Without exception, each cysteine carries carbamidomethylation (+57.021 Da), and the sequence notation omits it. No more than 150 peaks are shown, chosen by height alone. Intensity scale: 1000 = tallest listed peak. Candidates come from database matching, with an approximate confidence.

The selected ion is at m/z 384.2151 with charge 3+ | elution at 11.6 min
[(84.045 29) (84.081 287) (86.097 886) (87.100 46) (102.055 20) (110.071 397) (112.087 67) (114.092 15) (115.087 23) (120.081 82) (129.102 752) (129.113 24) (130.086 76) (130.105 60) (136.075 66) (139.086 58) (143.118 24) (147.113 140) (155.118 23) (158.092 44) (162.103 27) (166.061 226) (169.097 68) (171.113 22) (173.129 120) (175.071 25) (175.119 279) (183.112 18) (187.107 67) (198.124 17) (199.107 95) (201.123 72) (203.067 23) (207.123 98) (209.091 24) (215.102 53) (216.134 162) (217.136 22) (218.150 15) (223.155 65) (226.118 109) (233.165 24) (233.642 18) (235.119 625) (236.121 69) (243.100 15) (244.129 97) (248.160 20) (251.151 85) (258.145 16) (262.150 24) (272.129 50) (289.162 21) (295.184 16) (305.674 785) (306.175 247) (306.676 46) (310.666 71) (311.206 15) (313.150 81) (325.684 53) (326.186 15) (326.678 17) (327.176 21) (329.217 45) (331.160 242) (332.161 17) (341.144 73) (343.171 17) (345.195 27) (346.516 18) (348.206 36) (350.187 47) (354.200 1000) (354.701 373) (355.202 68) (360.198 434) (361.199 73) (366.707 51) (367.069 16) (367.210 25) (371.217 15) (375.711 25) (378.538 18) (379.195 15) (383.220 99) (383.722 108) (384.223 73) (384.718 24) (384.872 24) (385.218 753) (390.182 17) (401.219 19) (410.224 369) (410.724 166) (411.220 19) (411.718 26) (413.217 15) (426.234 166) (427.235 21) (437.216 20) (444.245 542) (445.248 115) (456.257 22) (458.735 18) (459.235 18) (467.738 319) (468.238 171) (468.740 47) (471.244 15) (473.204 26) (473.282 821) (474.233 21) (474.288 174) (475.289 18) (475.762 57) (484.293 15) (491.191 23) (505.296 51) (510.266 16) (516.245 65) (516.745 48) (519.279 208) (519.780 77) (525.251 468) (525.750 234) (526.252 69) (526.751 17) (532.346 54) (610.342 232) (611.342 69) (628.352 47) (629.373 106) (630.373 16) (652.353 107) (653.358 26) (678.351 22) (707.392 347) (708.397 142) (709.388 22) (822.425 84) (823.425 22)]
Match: LSKDPHIANR
ID confidence: confident, 99%
Competing matches: none in contention
Modifications: none
Formula: C49H83N17O15
Calculated mass: 1149.6255 Da
Precursor error: -1.7 ppm
Explained intensity: 61%
Cleavages seen: 9 of 9
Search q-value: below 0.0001
Protein match: DNA replication licensing factor MCM2 (A0A7M7LQN2)
Protein positions: 438-447
Species: Nasonia vitripennis
Observed mass: 1149.623 Da
Order not fixed by the main ion series: none
Ion assignments: y(1) 175.119 | y(2) 289.162 | y(3) 360.198 | y(4) 473.282 | y(5) 610.342 | y(5) 2+ 305.674 | y(6) 707.392 | y(6) 2+ 354.200 | y(7) 822.425 | y(7) 2+ 411.718 | y(8) 2+ 475.762 | y(9) 2+ 519.279 | b(2) 201.123 | b(3) 329.217 | b(4) 444.245 | b(6) 678.351 | y(1)-NH3 158.092 | y(3)-NH3 343.171 | y(4)-NH3 456.257 | y(9)-H2O 2+ 510.266 | b(2)-H2O 183.112 | b(3)-H2O 311.206 | b(4)-H2O 426.234 | b(5)-H2O 2+ 262.150 | a(2) 173.129 | prec-NH3 3+ 378.538 | internal-SK-H2O 198.124 | internal-PH-CO 207.123 | internal-SK 216.134 | internal-HI-CO 223.155 | internal-PH 235.119 | internal-KD 244.129 | internal-HI 251.151 | internal-SKD-H2O 313.150 | internal-SKD 331.160 | K-NH3 immonium 84.081 | L/I immonium 86.097 | H immonium 110.071 | R-NH3 immonium 112.087 | R immonium 129.113 | L/I immonium iso1 87.100 | internal-SK iso1 217.136 | internal-PH iso1 236.121 | y(5) 2+ iso1 306.175 | y(5) 2+ iso2 306.676 | internal-SKD iso1 332.161 | y(6) 2+ iso1 354.701 | y(6) 2+ iso2 355.202 | y(3) iso1 361.199 | b(4)-H2O iso1 427.235 | b(4) iso1 445.248 | y(4) iso1 474.288 | y(4) iso2 475.289 | y(9) 2+ iso1 519.780 | y(5) iso1 611.342 | y(6) iso1 708.397 | y(7) iso1 823.425

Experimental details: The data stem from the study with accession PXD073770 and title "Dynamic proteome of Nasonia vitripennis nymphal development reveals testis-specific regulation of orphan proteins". organism=Nasonia vitripennis. The digest was prepared with trypsin. Note that the instrument was Q Exactive HF.